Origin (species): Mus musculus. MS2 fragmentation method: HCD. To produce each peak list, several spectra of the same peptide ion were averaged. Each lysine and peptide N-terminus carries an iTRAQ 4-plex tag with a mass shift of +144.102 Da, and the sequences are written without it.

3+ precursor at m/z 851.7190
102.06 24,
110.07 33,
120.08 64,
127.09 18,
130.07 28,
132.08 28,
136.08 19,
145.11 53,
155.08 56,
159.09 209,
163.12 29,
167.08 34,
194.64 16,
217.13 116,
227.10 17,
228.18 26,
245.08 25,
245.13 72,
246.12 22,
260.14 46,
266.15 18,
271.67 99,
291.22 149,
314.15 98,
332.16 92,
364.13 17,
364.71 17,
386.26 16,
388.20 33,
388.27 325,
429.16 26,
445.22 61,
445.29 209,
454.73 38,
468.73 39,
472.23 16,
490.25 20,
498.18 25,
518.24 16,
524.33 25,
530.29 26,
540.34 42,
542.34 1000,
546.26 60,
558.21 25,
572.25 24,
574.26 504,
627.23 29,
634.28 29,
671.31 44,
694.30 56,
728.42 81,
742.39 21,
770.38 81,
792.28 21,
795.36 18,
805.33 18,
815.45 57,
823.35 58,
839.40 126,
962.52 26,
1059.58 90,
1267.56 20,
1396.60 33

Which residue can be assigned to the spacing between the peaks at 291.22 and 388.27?
Subtraction gives 97.05, which matches the residue mass of proline (P) (97.05).

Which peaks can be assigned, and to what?
  291.22 y1 +K
  388.27 y2 +P
  194.64 y2^2+
  445.29 y3 +G
  542.34 y4 +P
  271.67 y4^2+
  728.42 y5 +W
  364.71 y5^2+
  815.45 y6 +S
  962.52 y7 +F
  1059.58 y8 +P
  530.29 y8^2+
  260.14 b1 +D
  388.20 b2 +Q
  445.22 b3 +G
  574.26 b4 +E
  671.31 b5 +P
  770.38 b6 +V
  524.33 y4-H2O
  839.40 b7-H3PO4
  1267.56 b11-H3PO4
  1396.60 b12-H3PO4
  546.26 a4
  742.39 a6
  127.09 PG-CO internal
  155.08 PG internal
  217.13 PF-CO internal
  227.10 EP internal
  245.08 ED internal
  245.13 PF internal
  314.15 PFS-H2O internal
  332.16 PFS internal
  364.13 PVS(+79.97) internal
  429.16 PSED internal
  518.24 PFSW internal
  558.21 PSEDE internal
  102.06 imm(E)
  120.08 imm(F)
  159.09 imm(W)
  145.11 tag ion

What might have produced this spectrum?
DQGEPVS(+79.97)PSEDEPFSWPGPK, firm